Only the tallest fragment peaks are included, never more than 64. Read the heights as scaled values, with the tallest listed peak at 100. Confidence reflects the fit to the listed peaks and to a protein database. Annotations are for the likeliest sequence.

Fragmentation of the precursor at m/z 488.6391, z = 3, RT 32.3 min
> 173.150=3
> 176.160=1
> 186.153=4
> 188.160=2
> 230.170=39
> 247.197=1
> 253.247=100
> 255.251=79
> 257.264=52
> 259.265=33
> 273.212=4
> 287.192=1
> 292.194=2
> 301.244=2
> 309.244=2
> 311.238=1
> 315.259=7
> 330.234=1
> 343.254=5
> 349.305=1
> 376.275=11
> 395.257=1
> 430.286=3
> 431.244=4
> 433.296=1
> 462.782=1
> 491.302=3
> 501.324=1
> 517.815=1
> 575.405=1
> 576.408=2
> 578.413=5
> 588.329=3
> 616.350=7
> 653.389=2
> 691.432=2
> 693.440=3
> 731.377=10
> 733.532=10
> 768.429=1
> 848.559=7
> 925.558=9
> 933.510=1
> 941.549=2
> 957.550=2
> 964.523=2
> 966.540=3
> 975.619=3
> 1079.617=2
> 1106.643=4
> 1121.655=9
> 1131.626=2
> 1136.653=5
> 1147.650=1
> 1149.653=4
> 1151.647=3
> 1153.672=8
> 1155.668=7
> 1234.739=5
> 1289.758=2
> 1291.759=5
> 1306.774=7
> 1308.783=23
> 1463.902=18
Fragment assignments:
376.275 → y1 +K[TMT6plex]
733.532 → y2 +K[TMT6plex]
848.559 → y3 +D
517.815 → y5²⁺ +AD
1121.655 → y6 +S
343.254 → b1 +[TMT6plex]-L
430.286 → b2 +S
501.324 → b3 +A
616.350 → b4 +D
731.377 → b5 +D
315.259 → a1
1463.902 → p
230.170 → cleaved tag
Candidates, best first:
- [TMT6plex]-LSADDK[TMT6plex]K[TMT6plex] (90%)
Modifications: a TMT 6/10/11-plex tag on the N-terminus, a TMT 6/10/11-plex tag on K6 and a TMT 6/10/11-plex tag on K7
Error: -0.6 ppm
Share of listed intensity explained: 24%
Backbone bonds with an ion: 6 of 6
Taxon: Pisum sativum

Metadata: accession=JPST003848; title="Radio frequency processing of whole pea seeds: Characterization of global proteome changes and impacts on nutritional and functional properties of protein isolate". The sample was prepared from Lathyrus oleraceus subsp. oleraceus. Conditions of this sample: material: seed protein isolate. For digestion, trypsin was used. Acquisition was done on Q Exactive.